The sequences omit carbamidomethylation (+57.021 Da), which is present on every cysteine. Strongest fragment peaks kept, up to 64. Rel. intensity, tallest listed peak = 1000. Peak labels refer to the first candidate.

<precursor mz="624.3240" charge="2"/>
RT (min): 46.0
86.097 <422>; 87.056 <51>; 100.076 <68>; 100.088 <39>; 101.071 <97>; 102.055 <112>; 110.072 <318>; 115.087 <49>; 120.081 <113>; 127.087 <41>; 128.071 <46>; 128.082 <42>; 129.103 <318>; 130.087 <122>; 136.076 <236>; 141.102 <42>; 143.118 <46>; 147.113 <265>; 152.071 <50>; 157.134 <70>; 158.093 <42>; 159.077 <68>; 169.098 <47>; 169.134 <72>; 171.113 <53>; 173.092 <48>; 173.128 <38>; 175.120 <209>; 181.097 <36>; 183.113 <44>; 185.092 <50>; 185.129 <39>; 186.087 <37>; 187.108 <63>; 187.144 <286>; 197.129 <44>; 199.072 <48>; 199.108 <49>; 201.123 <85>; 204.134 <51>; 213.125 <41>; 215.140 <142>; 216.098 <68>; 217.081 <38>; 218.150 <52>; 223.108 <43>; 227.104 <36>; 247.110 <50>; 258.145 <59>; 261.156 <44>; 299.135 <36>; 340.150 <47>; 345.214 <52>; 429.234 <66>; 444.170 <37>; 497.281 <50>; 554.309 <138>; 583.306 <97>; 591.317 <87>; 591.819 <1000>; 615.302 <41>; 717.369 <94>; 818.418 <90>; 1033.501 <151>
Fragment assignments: imm. L/I 86.097; a2 187.144; imm. Y 136.076; y9 1033.501; b2 215.140; y5 554.309; imm. Q 101.071; y6 717.369; y7 818.418; y4 497.281; b2-H2O 197.129; y2-NH3 227.104
Likeliest peptide: TLSQTYGPRPQ
Estimated confidence: probable, 85%
Also possible: anything else, unlikely, 15%
Monoisotopic mass: 1246.6306 Da
Share of listed intensity explained: 27%
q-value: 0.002
From protein: SWI/SNF Subunit INI1 DNA binding domain-containing protein (snfc-5, Q21831)
Residues whose order the peaks leave open: T1-L2, S3-Q4, P8-Q11

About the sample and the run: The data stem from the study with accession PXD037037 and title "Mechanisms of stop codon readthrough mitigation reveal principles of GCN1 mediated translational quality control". The study's record names Caenorhabditis elegans and Homo sapiens. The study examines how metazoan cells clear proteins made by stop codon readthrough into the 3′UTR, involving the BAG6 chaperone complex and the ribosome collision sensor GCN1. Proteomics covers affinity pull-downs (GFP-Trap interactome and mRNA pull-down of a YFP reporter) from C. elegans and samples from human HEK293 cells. Proteins were subjected to digestion with trypsin. Mass spectrometer: Q Exactive HF. Fragmentation method: HCD.